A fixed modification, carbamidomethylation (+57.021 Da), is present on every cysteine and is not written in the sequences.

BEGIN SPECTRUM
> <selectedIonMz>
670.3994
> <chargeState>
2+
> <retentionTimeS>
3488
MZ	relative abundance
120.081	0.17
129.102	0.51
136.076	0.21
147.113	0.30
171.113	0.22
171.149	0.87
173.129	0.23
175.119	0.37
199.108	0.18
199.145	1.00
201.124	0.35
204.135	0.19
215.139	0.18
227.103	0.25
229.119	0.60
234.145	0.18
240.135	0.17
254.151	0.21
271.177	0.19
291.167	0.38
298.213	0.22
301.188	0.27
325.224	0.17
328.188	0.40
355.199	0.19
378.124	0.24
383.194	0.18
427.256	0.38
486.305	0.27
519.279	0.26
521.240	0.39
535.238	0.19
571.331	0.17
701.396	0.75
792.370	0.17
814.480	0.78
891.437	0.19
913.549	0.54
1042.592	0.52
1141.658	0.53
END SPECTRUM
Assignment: VVVEVLSQGKGPK
Confidence: confident, 99%
Alternative assignments: -
Mods: none; Elemental formula: C60H106N16O18; Precursor mass error: -2.1 ppm; Explained intensity: 64%; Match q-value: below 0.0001; Protein match: Large ribosomal subunit protein bL21 (rplU, Q8REI5); Measured neutral mass: 1338.784 Da
Fragment matches: 147.113 -> y1; 301.188 -> y3; 486.305 -> y5; 701.396 -> y7; 814.480 -> y8; 913.549 -> y9; 1042.592 -> y10; 1141.658 -> y11; 571.331 -> y11++; 199.145 -> b2; 298.213 -> b3; 427.256 -> b4; 129.102 -> y1-H2O; 171.149 -> a2; 173.129 -> internal LS-CO; 201.124 -> internal LS; 229.119 -> internal VE; 328.188 -> internal VVE

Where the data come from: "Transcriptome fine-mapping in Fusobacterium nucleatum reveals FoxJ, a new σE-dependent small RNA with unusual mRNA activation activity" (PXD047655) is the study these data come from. Species: Fusobacterium nucleatum subsp. nucleatum ATCC 23726. Conditions of this sample: strain: ATCC 23726; material: cells; genome: NZ_CP028109.1. The peptides come from proteins digested with trypsin. Data were collected with HCD fragmentation on Orbitrap Fusion.